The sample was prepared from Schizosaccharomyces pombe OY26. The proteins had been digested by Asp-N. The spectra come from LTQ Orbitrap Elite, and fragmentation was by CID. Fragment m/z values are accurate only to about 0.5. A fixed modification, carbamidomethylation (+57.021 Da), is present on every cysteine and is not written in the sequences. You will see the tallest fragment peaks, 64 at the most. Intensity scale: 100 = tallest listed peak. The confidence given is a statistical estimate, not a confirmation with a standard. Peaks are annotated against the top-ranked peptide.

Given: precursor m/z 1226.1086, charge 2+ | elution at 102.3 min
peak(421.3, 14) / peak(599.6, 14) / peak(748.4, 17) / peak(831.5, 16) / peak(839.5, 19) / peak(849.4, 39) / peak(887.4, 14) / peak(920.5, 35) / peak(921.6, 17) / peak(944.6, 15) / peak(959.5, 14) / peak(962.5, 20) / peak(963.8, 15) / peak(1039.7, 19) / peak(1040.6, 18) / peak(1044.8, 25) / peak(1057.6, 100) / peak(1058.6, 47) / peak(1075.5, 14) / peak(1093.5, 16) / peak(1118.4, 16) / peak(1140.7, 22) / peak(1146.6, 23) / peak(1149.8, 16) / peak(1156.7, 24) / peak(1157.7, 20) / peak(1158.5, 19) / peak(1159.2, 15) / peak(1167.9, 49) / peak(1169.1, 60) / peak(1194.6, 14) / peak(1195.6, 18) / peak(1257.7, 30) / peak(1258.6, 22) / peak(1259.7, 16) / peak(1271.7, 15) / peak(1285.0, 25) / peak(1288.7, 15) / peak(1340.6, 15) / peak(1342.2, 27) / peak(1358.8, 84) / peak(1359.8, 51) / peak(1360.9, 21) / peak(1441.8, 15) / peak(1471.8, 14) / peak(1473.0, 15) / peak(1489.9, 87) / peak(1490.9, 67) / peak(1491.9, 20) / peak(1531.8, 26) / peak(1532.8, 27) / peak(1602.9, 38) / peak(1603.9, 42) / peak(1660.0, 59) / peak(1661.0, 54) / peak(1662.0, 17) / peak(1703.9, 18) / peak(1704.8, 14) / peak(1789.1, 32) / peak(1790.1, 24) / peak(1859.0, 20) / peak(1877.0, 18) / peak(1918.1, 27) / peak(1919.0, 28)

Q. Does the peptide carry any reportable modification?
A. No modifications to list.

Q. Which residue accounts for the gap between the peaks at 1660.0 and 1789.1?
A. The interval measures 129.1 and matches glutamate (E), residue mass 129.0.

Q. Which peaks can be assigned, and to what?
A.
748.4 → y7
920.5 → y9 +AT
1057.6 → y10 +H
1156.7 → y11 +V
1257.7 → y12 +T
1358.8 → y13 +T
1489.9 → y14 +M
1602.9 → y15 +L
1660.0 → y16 +G
1789.1 → y17 +E
1918.1 → y18 +E
959.5 → y18^2
1044.8 → y20^2 +GI
1118.4 → y21^2 +F
1169.1 → y22^2 +T
421.3 → b4
962.5 → b9
1093.5 → b10 +M
1194.6 → b11 +T
1531.8 → b14 +TVH
1703.9 → b16 +AT
1167.9 → b22^2
1039.7 → y10-18
1471.8 → y14-18
944.6 → b9-18
1075.5 → b10-18
831.5 → y8-18 or b8-18
849.4 → b8 or y8
921.6 → y9 13C
1058.6 → y10 13C
1157.7 → y11 13C
1258.6 → y12 13C
1359.8 → y13 13C
1473.0 → y14-18 13C
1490.9 → y14 13C
1532.8 → b14 13C
1603.9 → y15 13C
1661.0 → y16 13C
1704.8 → b16 13C
1790.1 → y17 13C
1919.0 → y18 13C

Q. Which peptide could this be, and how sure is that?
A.
  DTFGIEEGLMTTVHATTATQKTV	very strong, 99%

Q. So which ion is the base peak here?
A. The peak at m/z 1057.6 is the ion y10, which here means the last 10 residues (HATTATQKTV), charge 1+.

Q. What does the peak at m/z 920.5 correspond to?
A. m/z: 920.5 | Ion: y9 | Description: the last 9 residues (ATTATQKTV), charge 1+